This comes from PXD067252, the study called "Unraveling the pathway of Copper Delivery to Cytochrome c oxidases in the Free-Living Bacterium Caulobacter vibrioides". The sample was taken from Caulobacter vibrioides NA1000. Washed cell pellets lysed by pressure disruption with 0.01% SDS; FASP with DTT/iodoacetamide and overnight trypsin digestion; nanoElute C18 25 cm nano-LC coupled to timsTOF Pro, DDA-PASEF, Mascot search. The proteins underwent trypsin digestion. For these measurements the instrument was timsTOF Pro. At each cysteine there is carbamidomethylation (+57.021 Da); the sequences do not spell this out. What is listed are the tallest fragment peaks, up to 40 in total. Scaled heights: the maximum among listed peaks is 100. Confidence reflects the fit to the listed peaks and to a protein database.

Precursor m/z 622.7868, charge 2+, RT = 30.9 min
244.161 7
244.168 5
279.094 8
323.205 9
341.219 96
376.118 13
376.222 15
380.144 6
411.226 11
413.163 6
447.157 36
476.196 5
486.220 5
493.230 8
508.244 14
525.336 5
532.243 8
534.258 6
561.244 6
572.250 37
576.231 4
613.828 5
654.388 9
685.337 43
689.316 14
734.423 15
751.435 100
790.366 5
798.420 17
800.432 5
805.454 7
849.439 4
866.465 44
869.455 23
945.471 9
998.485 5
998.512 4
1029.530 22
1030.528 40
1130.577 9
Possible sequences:
* MDEAIISYM(ox)R 99%
Mods: oxidation on M9
Formula: C52H85N13O18S2
Precursor error: +1.1 ppm
Explained intensity: 28%
Backbone bonds with an ion: 5 of 9
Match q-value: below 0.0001
Protein: Cell shape-determining protein MreB (mreB, A0A0H3C7V4)
Location: 191-200
Organism: Caulobacter vibrioides
Labelled peaks: 572.250 = y4, 685.337 = y5, 798.420 = y6, 869.455 = y7, 998.485 = y8, 376.118 = b3, 447.157 = b4, 734.423 = y6-64, 805.454 = y7-64
Likely co-fragmented peptide: LTYDPEALPPK, charge 2, m/z 622.33; its peaks: 244.168 = y2, 341.219 = y3, 493.230 = b4, 525.336 = y5, 751.435 = y7, 790.366 = b7, 866.465 = y8, 1029.530 = y9, 1130.577 = y10